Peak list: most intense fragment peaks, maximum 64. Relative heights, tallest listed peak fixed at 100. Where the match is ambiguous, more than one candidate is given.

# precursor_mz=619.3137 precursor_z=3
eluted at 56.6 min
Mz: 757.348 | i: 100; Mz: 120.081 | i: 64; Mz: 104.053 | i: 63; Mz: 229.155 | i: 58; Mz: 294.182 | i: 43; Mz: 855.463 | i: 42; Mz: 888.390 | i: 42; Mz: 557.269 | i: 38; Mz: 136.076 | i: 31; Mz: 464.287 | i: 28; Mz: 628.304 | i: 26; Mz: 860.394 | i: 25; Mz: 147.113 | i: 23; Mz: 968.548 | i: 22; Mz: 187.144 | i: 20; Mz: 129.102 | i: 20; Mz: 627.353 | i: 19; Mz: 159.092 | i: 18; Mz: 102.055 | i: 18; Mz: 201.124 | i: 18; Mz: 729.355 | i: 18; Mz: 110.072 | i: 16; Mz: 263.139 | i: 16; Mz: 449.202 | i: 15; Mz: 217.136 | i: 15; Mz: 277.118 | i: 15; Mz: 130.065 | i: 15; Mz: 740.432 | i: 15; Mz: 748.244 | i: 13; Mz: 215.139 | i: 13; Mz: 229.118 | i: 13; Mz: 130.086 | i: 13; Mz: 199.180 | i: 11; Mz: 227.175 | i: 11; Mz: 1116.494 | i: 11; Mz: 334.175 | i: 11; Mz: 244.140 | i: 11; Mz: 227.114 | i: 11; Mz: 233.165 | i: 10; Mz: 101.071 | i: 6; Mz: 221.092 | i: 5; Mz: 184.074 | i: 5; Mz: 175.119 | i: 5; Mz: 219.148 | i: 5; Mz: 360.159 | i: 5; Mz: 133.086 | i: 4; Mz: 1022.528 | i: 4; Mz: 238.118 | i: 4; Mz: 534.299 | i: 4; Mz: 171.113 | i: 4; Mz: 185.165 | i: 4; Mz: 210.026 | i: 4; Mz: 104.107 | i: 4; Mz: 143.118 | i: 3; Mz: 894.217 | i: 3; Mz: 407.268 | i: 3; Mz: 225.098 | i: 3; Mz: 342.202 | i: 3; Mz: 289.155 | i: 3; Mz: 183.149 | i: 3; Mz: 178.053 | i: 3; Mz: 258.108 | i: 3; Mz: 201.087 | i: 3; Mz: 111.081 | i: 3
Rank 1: SRPTDAEMLDLYGLFK [0.99]
Modifications: none | Theoretical neutral mass: 1854.9186 Da | Error: +0.4 ppm | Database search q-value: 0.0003
Annotated peaks:
757.35,b7
120.08,imm. F
104.05,imm. M
294.18,y2
855.46,y7
888.39,b8
557.27,b5
136.08,imm. Y
464.29,y4
628.30,b6
860.39,a8
147.11,y1
968.55,y8
129.10,y1-H2O
627.35,y5
102.06,imm. E
201.12,internal LD-CO
729.36,a7
449.20,internal DLYG
740.43,y6
229.12,internal LD
130.09,y1-NH3
1116.49,b10
334.18,internal LYG
244.14,b2
227.11,b2-NH3
221.09,internal YG
360.16,internal MLD
171.11,internal GL
143.12,internal GL-CO
407.27,y3
342.20,internal LDL
201.09,internal AE

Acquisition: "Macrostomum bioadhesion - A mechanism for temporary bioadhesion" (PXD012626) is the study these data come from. The analysed material came from Macrostomum lignano. The sample: strain: DV1; material: tail tissue; extract: deglycosylated. The digesting enzyme was trypsin. These are HCD spectra acquired on Q Exactive.